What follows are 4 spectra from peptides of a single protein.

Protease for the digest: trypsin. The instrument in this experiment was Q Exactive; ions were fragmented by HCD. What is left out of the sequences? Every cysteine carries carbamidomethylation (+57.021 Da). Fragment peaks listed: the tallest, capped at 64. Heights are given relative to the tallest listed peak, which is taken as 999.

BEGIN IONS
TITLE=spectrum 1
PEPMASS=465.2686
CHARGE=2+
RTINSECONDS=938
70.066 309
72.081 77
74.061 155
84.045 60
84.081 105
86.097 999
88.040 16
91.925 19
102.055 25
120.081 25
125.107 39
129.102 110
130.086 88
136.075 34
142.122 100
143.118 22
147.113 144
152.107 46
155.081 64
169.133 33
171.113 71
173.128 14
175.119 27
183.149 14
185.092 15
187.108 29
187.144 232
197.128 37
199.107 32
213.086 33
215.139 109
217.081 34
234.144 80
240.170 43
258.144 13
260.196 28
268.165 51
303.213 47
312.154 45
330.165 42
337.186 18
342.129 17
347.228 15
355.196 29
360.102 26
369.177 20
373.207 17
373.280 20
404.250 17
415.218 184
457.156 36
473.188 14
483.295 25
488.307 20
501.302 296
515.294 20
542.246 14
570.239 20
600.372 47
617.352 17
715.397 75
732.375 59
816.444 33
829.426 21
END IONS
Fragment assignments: 147.113: y1 +K; 234.144: y2 +S; 347.228: y3 +I; 404.250: y4 +G; 501.302: y5 +P; 600.372: y6 +V; 715.397: y7 +D; 816.444: y8 +T; 215.139: b2 +LT; 330.165: b3 +D; 129.102: y1-H2O; 130.086: y1-NH3; 483.295: y5-H2O; 197.128: b2-H2O; 312.154: b3-H2O; 187.144: a2; 143.118: int GI-CO; 155.081: int PG; 171.113: int GI; 217.081: int TD; 258.144: int GIS; 268.165: int PGI; 355.196: int PGIS; 369.177: int DVPG; 70.066: imm(P); 72.081: imm(V); 74.061: imm(T); 84.081: imm(K-NH3); 86.097: imm(L/I); 88.040: imm(D)
Matches:
1. LTDVPGISK (confidence 0.99)

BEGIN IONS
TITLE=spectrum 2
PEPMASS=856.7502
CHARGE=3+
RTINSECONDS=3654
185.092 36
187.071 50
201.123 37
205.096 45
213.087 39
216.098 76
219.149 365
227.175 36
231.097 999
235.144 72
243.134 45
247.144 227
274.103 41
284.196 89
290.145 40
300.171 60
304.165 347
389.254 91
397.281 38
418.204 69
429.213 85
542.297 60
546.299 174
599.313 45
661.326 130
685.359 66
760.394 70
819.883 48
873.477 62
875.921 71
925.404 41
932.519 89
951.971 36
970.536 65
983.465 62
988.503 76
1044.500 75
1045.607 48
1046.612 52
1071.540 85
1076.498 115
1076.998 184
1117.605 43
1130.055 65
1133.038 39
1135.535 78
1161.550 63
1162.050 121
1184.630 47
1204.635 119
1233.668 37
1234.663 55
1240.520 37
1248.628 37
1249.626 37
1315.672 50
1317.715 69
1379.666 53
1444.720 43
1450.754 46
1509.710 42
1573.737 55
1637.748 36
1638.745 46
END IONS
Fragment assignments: 290.145: y2 +DR; 418.204: y3 +Q; 546.299: y4 +K; 661.326: y5 +D; 760.394: y6 +V; 873.477: y7 +L; 988.503: y8 +D; 1135.535: y9 +M(ox); 1248.628: y10 +I; 1379.666: y11 +M; 1637.748: y13 +EE; 875.921: y14²⁺ +L; 983.465: y16²⁺ +SQ; 1076.498: y18²⁺ +GE; 1133.038: y19²⁺ +I; 1161.550: y20²⁺ +G; 247.144: b2 +VF; 304.165: b3 +G; 1071.540: y9-CH4SO; 1184.630: y10-CH4SO; 1315.672: y11-CH4SO; 1044.500: y18-CH4SO²⁺; 219.149: a2; 274.103: int GES; 1076.998: y18²⁺ 13C; 1162.050: y20²⁺ 13C; 1249.626: y10 13C; 1638.745: y13 13C
Matches:
1. VFGIGESQLEEMIM(ox)DLVDKQDR (confidence 0.99)

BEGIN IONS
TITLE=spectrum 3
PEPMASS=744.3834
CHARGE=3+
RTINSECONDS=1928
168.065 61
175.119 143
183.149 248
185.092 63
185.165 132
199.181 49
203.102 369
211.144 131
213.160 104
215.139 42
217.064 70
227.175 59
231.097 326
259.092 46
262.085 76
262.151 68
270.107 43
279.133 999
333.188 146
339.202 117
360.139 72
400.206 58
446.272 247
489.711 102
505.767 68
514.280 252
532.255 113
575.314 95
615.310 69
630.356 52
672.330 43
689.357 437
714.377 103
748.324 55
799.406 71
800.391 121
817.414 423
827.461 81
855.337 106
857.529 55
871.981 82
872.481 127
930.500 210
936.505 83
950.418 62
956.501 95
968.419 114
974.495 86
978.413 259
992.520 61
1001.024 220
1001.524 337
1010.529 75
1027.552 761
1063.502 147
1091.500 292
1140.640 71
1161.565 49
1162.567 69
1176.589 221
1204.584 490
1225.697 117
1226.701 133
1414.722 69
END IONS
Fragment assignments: 175.119: y1 +R; 262.151: y2 +S; 333.188: y3 +A; 446.272: y4 +I; 575.314: y5 +E; 689.357: y6 +N; 817.414: y7 +Q; 930.500: y8 +L; 1027.552: y9 +P; 514.280: y9²⁺; 1140.640: y10 +L; 871.981: y15²⁺; 936.505: y16²⁺ +E; 1001.024: y17²⁺ +E; 231.097: b2 +TE; 360.139: b3 +E; 978.413: b8; 489.711: b8²⁺; 1091.500: b9 +I; 1204.584: b10 +L; 1414.722: b12 +PL; 672.330: y6-NH3; 799.406: y7-H2O; 800.391: y7-NH3; 400.206: y7-H2O²⁺; 1010.529: y9-NH3; 505.767: y9-NH3²⁺; 203.102: a2; 950.418: a8; 1063.502: a9; 1176.589: a10; 183.149: int LP-CO; 199.181: int IL-CO; 211.144: int LP; 227.175: int IL; 259.092: int EE; 339.202: int PLQ; 872.481: y15²⁺ 13C; 1001.524: y17²⁺ 13C
Matches:
1. TEEEGFREILPLQNEIASR (confidence 0.99)

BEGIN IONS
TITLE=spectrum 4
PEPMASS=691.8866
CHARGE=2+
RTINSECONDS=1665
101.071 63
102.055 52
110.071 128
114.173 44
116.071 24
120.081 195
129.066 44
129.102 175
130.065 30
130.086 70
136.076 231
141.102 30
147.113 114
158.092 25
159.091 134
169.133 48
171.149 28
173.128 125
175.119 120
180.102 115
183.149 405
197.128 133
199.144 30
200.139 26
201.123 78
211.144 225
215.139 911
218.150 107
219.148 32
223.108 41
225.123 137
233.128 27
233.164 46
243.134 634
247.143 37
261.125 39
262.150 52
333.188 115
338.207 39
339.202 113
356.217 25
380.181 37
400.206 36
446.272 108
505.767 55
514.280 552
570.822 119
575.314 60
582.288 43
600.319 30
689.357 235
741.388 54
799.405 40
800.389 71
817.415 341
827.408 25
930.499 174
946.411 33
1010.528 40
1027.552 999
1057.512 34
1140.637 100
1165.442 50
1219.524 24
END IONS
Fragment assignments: 175.119: y1 +R; 262.150: y2 +S; 333.188: y3 +A; 446.272: y4 +I; 575.314: y5 +E; 689.357: y6 +N; 817.415: y7 +Q; 930.499: y8 +L; 1027.552: y9 +P; 514.280: y9²⁺; 1140.637: y10 +L; 570.822: y10²⁺; 243.134: b2 +EI; 356.217: b3 +L; 158.092: y1-NH3; 799.405: y7-H2O; 800.389: y7-NH3; 400.206: y7-H2O²⁺; 1010.528: y9-NH3; 505.767: y9-NH3²⁺; 225.123: b2-H2O; 338.207: b3-H2O; 102.055: a1; 215.139: a2; 183.149: int LP-CO; 211.144: int LP; 339.202: int PLQ; 582.288: int PLQNE; 101.071: imm(Q)
Matches:
1. EILPLQNEIASR (confidence 0.99)

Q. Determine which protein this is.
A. Putative competence-damage inducible protein (cinA, A3DEA5, Acetivibrio thermocellus).

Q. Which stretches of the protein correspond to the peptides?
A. VFGIGESQLEEMIMDLVDKQDR (183-204), TEEEGFREILPLQNEIASR (226-244), EILPLQNEIASR (233-244), LTDVPGISK (287-295).

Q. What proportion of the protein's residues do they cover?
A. Of the 413 residues in the protein, the peptides cover 50, or 12%.